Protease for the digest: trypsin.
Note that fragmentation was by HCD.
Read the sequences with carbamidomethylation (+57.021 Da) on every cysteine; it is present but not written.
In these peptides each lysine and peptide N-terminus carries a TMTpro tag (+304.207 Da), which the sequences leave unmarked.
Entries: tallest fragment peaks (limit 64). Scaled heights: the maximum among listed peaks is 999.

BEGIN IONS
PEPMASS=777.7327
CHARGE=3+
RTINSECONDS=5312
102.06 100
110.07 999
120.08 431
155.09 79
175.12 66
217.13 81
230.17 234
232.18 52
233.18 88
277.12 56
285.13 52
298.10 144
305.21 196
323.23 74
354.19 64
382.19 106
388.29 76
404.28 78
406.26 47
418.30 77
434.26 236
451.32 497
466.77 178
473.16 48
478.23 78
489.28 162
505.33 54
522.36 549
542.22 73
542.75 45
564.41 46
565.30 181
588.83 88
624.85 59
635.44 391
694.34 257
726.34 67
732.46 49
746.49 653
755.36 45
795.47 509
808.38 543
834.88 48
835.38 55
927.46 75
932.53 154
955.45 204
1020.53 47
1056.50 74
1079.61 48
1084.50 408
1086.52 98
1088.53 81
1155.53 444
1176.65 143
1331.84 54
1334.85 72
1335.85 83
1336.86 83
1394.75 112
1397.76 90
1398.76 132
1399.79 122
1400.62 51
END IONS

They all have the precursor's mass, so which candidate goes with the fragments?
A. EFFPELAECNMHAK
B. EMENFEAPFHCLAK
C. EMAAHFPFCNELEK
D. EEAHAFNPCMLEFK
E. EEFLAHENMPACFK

B - EMENFEAPFHCLAK. The b and y ions that match come to 3 for A, 16 for B, 5 for C, 2 for D and 2 for E.

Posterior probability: 0.99
Marked peaks: 110.07 [Imm-H]; 522.36 [y2]; 808.38 [b4]; 795.47 [y4]; 451.32 [y1]; 1155.53 [b7]; 120.08 [Imm-F]; 1084.50 [b6]; 635.44 [y3]; 694.34 [b3]; 434.26 [b1]; 955.45 [b5]; 305.21 [whole tag]; 565.30 [b2]; 466.77 [y5++]; 932.53 [y5]; 298.10 [int(HC)]; 1176.65 [y7]; 382.19 [int(PFH)]; 102.06 [Imm-E]; 588.83 [y7++]; 927.46 [a5]; 1056.50 [a6]; 542.22 [int(PFHC)]; 726.34 [int(PFHCLA)]; 277.12 [int(FE)]; 505.33 [y2-NH3]; 285.13 [int(FH)]; 1079.61 [y6]; 406.26 [a1]